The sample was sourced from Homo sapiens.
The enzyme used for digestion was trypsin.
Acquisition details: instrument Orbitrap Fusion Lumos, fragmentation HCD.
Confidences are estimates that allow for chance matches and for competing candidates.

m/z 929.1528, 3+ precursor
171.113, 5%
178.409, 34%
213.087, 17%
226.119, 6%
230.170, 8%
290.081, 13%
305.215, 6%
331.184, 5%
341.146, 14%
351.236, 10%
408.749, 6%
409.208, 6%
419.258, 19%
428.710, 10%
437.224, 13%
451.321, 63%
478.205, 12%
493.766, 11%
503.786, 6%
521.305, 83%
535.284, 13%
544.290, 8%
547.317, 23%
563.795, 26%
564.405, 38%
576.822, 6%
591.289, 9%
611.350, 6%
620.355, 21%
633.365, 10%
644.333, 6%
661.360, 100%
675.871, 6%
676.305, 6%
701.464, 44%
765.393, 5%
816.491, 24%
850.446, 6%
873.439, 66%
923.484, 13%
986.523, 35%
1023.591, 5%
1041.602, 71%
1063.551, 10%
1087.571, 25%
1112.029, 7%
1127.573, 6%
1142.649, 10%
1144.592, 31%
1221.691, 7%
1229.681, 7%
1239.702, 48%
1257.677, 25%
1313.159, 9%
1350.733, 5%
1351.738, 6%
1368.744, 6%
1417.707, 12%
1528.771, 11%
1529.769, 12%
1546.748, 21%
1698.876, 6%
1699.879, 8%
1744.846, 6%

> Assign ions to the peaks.
451.32: y1
564.41: y2
701.46: y3
351.24: y3++
816.49: y4
408.75: y4++
1041.60: y6
521.31: y6++
1142.65: y7
1239.70: y8
620.36: y8++
1368.74: y9
1528.77: y10
1698.88: y12
419.26: b1
547.32: b2
661.36: b3
873.44: b5
986.52: b6
1087.57: b7
1144.59: b8
1257.68: b9
1417.71: b10
1546.75: b11
1744.85: b13
1023.59: y6-H2O
1221.69: y8-H2O
611.35: y8-H2O++
1350.73: y9-H2O
675.87: y9-H2O++
644.33: b3-NH3
1127.57: b8-NH3
633.37: a3
1229.68: a9
923.48: parent-NH3+++
171.11: int(GL)
213.09: int(PD)
226.12: int(PQ)
290.08: int(C(cam)E)
341.15: int(PQD)
478.21: int(PQDH)
591.29: int(PQDHI)
676.31: int(PTPQDH)
305.22: intact tag
1351.74: y9-H2O isotope
1529.77: y10 isotope
1699.88: y12 isotope

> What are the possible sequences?
(tmtpro)-NQNPDLTGLC(cam)EPTPQDHIK(tmtpro), very high

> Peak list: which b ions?
b1, b2, b3, b5, b6, b7, b8, b9, b10, b11 and b13.

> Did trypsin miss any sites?
None present.

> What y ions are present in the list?
y1, y2, y3, y4, y6, y7, y8, y9, y10 and y12.